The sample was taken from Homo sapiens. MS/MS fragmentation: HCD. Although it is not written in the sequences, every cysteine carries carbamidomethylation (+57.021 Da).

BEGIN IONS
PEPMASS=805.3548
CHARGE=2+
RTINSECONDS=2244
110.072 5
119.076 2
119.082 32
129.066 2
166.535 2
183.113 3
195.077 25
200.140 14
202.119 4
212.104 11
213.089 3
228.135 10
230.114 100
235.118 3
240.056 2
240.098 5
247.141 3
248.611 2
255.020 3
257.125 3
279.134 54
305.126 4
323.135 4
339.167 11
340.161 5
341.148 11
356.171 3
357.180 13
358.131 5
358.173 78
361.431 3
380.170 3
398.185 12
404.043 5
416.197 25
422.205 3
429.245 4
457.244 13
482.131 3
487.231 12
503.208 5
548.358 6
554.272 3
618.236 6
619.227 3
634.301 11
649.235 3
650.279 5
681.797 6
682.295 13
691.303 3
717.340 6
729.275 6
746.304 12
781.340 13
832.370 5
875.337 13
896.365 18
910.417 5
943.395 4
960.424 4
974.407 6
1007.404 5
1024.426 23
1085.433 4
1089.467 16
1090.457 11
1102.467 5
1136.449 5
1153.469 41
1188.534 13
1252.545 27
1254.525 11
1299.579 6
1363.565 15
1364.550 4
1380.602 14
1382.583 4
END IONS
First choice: TQQVEQDM[Oxidation]FAHPY (confidence 99%)
PTMs: oxidation on M8; Elemental formula: C70H100N18O24S; Precursor error: +4.5 ppm; Bonds covered: 10 of 12; Source protein: Exosome complex component 10 (EXOSC10, Q01780); Position in protein: 246-258; Protein's organism: Homo sapiens; Neutral mass: 1608.695 Da
Ions assigned:
| m/z | ion |
|---|---|
| 279.134 | y(2) |
| 416.197 | y(3) |
| 487.231 | y(4) |
| 634.301 | y(5) |
| 781.340 | y(6) |
| 896.365 | y(7) |
| 1024.426 | y(8) |
| 1153.469 | y(9) |
| 1252.545 | y(10) |
| 1380.602 | y(11) |
| 230.114 | b(2) |
| 358.173 | b(3) |
| 457.244 | b(4) |
| 398.185 | y(3)-H2O |
| 717.340 | y(6)-CH4SO |
| 832.370 | y(7)-CH4SO |
| 960.424 | y(8)-CH4SO |
| 1007.404 | y(8)-NH3 |
| 1089.467 | y(9)-CH4SO |
| 1136.449 | y(9)-NH3 |
| 1188.534 | y(10)-CH4SO |
| 1363.565 | y(11)-NH3 |
| 681.797 | y(11)-H2O++ |
| 682.295 | y(11)-NH3++ |
| 212.104 | b(2)-H2O |
| 213.089 | b(2)-NH3 |
| 340.161 | b(3)-H2O |
| 341.148 | b(3)-NH3 |
| 202.119 | a(2) |
| 429.245 | a(4) |
| 200.140 | internal QV-CO |
| 228.135 | internal QV |
| 257.125 | internal QQ |
| 339.167 | internal QVE-H2O |
| 357.180 | internal QVE |
| 503.208 | internal M[Oxidation]FAH |
| 110.072 | immonium H |